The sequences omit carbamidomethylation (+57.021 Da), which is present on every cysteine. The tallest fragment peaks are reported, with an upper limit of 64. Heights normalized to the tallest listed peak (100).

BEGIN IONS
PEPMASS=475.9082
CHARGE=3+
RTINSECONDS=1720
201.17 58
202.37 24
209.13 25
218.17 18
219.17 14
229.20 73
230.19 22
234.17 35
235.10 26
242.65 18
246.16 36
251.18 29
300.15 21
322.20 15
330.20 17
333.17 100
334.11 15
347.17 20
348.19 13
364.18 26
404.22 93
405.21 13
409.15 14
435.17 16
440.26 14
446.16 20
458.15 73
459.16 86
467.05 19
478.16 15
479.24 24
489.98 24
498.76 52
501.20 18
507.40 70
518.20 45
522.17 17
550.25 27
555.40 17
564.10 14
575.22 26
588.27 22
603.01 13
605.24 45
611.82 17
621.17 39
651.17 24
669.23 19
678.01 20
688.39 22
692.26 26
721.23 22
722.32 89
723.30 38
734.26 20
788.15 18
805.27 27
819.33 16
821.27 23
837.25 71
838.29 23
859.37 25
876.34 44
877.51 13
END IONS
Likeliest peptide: ADLLHAAESNASAR (99%)
Mods: none
Formula: C58H96N20O22
Calculated monoisotopic mass: 1424.7008 Da
Precursor error: +1.4 ppm
From protein: GTP cyclohydrolase FolE2 (folE2, P94398)
Position in protein: 219-232
Taxon: Bacillus subtilis
Annotation: y2 at 246.16 | y3 at 333.17 | y4 at 404.22 | y5 at 518.20 | y6 at 605.24 | y7 at 734.26 | y8 at 805.27 | y9 at 876.34 | y10 2+ at 507.40 | y13 2+ at 678.01 | b3 at 300.15 | b5 at 550.25 | b6 at 621.17 | b7 at 692.26 | b7 2+ at 347.17 | b8 at 821.27 | y5-NH3 at 501.20 | y6-NH3 at 588.27 | y9-NH3 at 859.37 | y4 isotope at 405.21 | y9 isotope at 877.51

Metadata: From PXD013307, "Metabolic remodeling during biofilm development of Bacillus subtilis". Species: Bacillus subtilis subsp. subtilis NCIB 3610 = ATCC 6051 = DSM 10. The sample: strain: NCIB 3610; material: pellicle biofilm cells; time: 28 h. Proteolysis: trypsin. How were the ions fragmented? By HCD. Fragments were measured at unit resolution, so match them within 0.5 m/z.